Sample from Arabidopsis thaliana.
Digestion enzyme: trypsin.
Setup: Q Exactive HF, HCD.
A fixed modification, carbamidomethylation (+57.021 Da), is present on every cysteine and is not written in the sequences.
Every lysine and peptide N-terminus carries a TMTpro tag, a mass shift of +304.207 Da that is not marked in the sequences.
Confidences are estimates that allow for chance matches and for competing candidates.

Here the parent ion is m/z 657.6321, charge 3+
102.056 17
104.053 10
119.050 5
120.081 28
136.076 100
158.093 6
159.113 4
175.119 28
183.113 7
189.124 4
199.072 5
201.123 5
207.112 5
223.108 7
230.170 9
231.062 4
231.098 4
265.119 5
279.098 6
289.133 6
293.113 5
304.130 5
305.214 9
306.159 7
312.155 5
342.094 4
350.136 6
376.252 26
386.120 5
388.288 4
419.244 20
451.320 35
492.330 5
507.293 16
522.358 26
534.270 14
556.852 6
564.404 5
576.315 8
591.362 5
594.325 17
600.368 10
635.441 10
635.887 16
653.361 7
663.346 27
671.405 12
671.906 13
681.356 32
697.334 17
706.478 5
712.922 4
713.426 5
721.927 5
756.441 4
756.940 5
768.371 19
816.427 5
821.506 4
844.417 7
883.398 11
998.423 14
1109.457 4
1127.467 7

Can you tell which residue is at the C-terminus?
R = arginine.

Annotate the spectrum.
102.056  E immonium
104.053  M immonium
136.076  Y immonium
158.093  y1-NH3
175.119  y1
231.062  internal-DD
265.119  internal-YE-CO
279.098  internal-YD
289.133  y2-NH3
293.113  internal-YE
305.214  intact tag
306.159  y2
350.136  internal-DAY
376.252  b1
419.244  y3
507.293  b2
534.270  y4
576.315  b3-H2O
594.325  b3
653.361  a4
663.346  b4-H2O
681.356  b4
697.334  y5
768.371  y6
816.427  a5
844.417  b5
883.398  y7
998.423  y8
1109.457  y9-H2O
1127.467  y9

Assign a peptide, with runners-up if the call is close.
1) AMSSYEDDAYDIMR - 0.99

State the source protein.
Dolichyl-diphosphooligosaccharide--protein glycosyltransferase subunit STT3B (STT3B, Q9FX21), residues 595 to 608.